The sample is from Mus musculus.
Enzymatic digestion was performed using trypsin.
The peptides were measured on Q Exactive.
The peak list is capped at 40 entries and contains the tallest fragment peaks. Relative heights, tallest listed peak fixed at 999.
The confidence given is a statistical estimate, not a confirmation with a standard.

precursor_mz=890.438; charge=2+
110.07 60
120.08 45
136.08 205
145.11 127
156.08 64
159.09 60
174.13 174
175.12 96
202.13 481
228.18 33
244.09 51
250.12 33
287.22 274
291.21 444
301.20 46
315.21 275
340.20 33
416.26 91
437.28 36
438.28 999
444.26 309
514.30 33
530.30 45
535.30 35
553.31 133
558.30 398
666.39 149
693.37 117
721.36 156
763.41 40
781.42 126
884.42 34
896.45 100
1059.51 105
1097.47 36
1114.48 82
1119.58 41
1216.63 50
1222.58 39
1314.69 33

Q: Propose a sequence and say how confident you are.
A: [iTRAQ4plex]-GIENYYDDLDFK[iTRAQ4plex]
Probability: 0.99

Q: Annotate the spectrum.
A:
* 291.21 = y1
* 438.28 = y2
* 553.31 = y3
* 666.39 = y4
* 781.42 = y5
* 896.45 = y6
* 1059.51 = y7
* 1222.58 = y8
* 202.13 = b1
* 315.21 = b2
* 444.26 = b3
* 558.30 = b4
* 721.36 = b5
* 884.42 = b6
* 1114.48 = b8
* 535.30 = y3-H2O
* 763.41 = y5-H2O
* 174.13 = a1
* 287.22 = a2
* 416.26 = a3
* 530.30 = a4
* 693.37 = a5
* 244.09 = int(EN)
* 120.08 = F immonium
* 136.08 = Y immonium
* 145.11 = tag ion

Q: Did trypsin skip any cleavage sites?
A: Zero.

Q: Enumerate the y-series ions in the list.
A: y1, y2, y3, y4, y5, y6, y7 and y8.